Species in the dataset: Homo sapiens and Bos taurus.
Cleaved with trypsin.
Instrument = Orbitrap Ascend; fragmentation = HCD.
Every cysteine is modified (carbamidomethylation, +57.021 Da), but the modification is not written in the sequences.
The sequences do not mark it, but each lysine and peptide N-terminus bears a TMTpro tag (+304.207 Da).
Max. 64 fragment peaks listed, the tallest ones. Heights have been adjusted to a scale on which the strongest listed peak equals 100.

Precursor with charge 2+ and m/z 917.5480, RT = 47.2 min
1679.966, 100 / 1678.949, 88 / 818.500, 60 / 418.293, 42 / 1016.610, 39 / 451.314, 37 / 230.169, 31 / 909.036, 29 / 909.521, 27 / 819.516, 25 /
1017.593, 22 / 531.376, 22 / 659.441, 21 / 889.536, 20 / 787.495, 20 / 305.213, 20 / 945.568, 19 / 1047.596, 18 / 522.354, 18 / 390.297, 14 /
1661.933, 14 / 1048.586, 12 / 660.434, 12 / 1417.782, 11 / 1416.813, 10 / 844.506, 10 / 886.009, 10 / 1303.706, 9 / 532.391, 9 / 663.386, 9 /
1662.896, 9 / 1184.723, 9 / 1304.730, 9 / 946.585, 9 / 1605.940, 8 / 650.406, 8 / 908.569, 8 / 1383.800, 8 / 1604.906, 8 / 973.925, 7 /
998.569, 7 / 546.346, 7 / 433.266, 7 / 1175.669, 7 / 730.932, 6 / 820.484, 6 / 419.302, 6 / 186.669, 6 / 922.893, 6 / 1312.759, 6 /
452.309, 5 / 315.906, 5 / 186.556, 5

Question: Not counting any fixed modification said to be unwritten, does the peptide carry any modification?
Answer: No modifications to list.

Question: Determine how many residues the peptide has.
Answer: Peptide length = 12 residues.

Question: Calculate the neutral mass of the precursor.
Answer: A neutral mass of 1833.081 Da follows from (m/z − 1.00728) × 2.

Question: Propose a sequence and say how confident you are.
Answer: LLQQGTAPAQAK [99%]

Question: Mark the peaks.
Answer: 451.314: y1+ | 522.354: y2+ | 650.406: y3+ | 818.500: y5+ | 889.536: y6+ | 1047.596: y8+ | 1175.669: y9+ | 1303.706: y10+ | 1416.813: y11+ | 418.293: b1+ | 531.376: b2+ | 659.441: b3+ | 787.495: b4+ | 844.506: b5+ | 945.568: b6+ | 1016.610: b7+ | 1312.759: b10+ | 1383.800: b11+ | 390.297: a1+ | 908.569: parent-H2O++ | 909.036: parent-NH3++ | 305.213: tag ion

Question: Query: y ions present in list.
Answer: y1, y2, y3, y5, y6, y8, y9, y10 and y11.

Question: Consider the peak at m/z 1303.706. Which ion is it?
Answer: m/z 1303.706 represents y10+, namely the last 10 residues (QQGTAPAQAK), charge 1+.